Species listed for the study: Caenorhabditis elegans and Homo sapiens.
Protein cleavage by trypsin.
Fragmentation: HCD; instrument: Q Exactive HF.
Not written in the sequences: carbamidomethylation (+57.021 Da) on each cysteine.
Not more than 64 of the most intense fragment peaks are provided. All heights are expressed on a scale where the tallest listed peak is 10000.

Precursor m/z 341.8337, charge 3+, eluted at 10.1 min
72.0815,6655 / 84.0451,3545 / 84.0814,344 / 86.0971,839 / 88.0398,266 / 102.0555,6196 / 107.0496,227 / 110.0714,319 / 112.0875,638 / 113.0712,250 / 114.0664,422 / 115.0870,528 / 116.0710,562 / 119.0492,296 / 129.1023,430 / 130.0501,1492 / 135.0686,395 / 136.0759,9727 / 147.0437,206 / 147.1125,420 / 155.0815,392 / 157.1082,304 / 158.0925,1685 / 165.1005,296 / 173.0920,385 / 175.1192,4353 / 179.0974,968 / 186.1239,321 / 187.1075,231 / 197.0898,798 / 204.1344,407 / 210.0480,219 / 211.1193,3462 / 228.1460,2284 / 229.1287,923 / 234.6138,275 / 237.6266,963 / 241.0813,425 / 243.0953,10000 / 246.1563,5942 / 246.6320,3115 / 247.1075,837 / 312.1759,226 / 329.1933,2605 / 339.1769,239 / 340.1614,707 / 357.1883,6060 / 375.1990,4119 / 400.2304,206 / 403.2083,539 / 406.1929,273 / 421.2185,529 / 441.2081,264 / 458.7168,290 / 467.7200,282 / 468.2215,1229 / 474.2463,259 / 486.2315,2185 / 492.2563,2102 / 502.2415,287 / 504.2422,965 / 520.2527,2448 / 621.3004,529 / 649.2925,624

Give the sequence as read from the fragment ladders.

At charge 3+, a precursor m/z of 341.8337 gives a neutral mass of 1022.479 Da.

Stepping through the y ions from the C-terminus, beginning from water plus a proton (19.018):
y1 175.1192: +156.1014 = R
y2 246.1563: +71.0371 = A
y3 375.1990: +129.0427 = E
y4 504.2422: +129.0432 = E
What is left from the last y ion to MH+: 519.24 = a stretch that the mass alone does not identify

Here is the b series, read from the N-terminus and starting from a proton (1.007):
b2 228.1460: +227.1387 = a gap, perhaps A + R, or L/I + N, or Q + V
b3 357.1883: +129.0423 = E
b4 520.2527: +163.0644 = Y
b5 649.2925: +129.0398 = E
Remainder from the last b ion to MH+ minus water: 356.18 = a stretch that the mass alone does not identify

That gives {227.1387}EYEEAR; these steps do not settle the rest.

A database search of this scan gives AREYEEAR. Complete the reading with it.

AR accounts for the 227.1387 gap (calc. 227.138).
Whole peptide: calculated 1022.478 Da, measured 1022.479.

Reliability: 0.99
Ion assignments: immonium E-H2O (84.05); immonium E (102.06); immonium R-NH3 (112.09); immonium Y (136.08); y1-H2O (157.11); y1-NH3 (158.09); y1 (175.12); b3++ (179.10); b2-NH3 (211.12); b2 (228.15); y2-NH3 (229.13); y2 (246.16); a3 (329.19); b3-H2O (339.18); b3-NH3 (340.16); b3 (357.19); y3 (375.20); y7-H2O++ (467.72); y4-H2O (486.23); a4 (492.26); b4-H2O (502.24); y4 (504.24); b4 (520.25); a5 (621.30); b5 (649.29)